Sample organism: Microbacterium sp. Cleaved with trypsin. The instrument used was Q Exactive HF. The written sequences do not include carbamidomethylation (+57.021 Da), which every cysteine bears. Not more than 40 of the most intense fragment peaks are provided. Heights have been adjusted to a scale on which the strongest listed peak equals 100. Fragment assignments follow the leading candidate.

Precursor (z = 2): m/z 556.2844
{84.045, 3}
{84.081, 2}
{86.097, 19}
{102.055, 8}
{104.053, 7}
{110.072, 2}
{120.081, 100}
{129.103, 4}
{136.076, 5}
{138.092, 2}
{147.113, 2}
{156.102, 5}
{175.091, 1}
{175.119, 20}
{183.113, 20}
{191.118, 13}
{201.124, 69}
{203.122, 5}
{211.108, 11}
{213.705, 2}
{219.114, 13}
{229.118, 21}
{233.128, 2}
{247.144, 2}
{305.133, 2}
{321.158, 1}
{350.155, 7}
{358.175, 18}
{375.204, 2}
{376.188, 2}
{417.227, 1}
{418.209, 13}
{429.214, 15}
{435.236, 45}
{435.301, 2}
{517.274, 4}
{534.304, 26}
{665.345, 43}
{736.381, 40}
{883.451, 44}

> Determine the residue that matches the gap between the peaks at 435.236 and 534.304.
That is a gap of 99.068, so it matches valine (V) (residue mass 99.068).

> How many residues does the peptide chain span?
Residues: 9.

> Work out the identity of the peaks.
immonium E-H2O	84.045
a1	102.055
immonium M	104.053
immonium F	120.081
immonium Y	136.076
y1	175.119
int FA-CO	191.118
a2	201.124
b2-H2O	211.108
int FA	219.114
b2	229.118
int VF	247.144
y2-NH3	321.158
int FAM	350.155
b3-H2O	358.175
b3	376.188
y3-H2O	417.227
y3-NH3	418.209
b4-H2O	429.214
y3	435.236
y4-NH3	517.274
y4	534.304
y5	665.345
y6	736.381
y7	883.451

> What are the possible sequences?
  EVFAMVPYR (99%)

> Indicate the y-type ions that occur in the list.
y1, y3, y4, y5, y6 and y7.

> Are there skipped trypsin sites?
Zero.

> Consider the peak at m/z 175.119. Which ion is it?
What appears at m/z 175.119 is y1, namely the last residue (R), charge 1+.

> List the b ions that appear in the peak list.
b2 and b3.